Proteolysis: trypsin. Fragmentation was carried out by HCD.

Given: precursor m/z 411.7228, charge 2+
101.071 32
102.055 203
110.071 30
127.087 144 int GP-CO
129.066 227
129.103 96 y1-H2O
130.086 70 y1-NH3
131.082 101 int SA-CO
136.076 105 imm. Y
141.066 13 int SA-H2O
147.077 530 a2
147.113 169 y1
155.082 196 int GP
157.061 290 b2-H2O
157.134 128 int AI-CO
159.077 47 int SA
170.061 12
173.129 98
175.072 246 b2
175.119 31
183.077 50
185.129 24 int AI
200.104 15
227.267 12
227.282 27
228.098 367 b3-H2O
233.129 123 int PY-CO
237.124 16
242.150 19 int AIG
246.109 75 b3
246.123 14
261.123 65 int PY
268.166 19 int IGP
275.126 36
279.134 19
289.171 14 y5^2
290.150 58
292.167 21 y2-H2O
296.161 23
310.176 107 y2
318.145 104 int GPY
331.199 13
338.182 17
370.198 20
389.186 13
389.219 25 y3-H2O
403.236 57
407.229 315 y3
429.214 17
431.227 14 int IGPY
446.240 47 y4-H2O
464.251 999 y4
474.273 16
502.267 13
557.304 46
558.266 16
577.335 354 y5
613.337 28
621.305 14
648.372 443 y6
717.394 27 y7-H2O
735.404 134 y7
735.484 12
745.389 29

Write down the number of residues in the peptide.
The peptide is 8 residues long.

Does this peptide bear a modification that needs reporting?
No, none.

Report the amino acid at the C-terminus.
Lysine, symbol K.

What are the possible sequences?
SSAIGPYK [secure, 99%]

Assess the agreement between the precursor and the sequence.
The m/z should be 411.7214 in theory, so the error is +3.3 ppm.

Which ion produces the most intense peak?
m/z 464.251, ion y4, the last 4 residues (GPYK), charge 1+.

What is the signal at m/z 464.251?
m/z 464.251 is identified as y4, representing the last 4 residues (GPYK), charge 1+.